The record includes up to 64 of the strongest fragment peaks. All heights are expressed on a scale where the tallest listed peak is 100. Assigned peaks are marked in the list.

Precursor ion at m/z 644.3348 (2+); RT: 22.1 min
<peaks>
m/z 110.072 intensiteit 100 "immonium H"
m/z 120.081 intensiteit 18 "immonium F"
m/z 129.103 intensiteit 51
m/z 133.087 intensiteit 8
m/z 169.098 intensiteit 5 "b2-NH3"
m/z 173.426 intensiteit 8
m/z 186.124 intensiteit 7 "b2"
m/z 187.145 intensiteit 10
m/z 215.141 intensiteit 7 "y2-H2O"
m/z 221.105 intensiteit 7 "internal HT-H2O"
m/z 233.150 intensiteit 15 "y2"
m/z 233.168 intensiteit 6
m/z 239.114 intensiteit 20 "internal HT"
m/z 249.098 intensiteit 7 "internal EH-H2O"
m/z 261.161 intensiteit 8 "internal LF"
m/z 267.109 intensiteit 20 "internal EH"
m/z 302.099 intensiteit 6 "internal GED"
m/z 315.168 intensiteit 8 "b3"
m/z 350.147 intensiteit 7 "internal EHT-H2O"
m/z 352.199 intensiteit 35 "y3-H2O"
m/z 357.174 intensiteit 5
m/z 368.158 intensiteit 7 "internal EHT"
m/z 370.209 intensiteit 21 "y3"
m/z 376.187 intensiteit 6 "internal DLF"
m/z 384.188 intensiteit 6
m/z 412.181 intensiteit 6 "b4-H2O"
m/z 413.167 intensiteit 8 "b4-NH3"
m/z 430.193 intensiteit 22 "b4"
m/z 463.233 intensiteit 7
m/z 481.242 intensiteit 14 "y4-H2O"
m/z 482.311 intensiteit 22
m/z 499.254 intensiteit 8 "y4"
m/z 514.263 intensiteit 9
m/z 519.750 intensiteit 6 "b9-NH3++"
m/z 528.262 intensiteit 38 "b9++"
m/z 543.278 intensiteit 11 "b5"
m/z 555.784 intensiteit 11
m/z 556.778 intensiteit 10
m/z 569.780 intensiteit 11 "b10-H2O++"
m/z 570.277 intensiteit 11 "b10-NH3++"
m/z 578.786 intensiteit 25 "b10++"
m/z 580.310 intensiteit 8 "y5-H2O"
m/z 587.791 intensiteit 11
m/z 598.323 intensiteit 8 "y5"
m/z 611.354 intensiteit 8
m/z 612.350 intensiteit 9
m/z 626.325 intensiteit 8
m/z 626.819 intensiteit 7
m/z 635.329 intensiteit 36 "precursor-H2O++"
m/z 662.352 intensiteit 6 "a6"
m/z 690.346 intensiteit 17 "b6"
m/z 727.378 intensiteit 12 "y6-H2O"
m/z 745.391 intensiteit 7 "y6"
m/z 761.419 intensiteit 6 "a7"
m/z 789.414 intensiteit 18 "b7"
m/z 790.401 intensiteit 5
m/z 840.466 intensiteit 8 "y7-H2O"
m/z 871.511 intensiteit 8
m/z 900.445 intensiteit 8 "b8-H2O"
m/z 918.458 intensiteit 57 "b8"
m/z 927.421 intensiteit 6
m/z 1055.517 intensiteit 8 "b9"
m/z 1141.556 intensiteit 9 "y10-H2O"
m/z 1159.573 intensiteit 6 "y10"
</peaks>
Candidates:
1) KGEDLFVEHTI [50%]
2) KGEDLFVEHTL [50%]
The sequence fits with Ile and with Leu.
Neutral mass: 1286.655 Da

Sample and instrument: Sample species: Arabidopsis thaliana. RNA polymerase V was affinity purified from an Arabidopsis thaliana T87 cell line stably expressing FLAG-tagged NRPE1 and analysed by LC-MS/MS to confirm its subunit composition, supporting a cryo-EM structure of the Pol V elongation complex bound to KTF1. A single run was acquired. Enzyme: trypsin. Instrument: Q Exactive; fragmentation: HCD.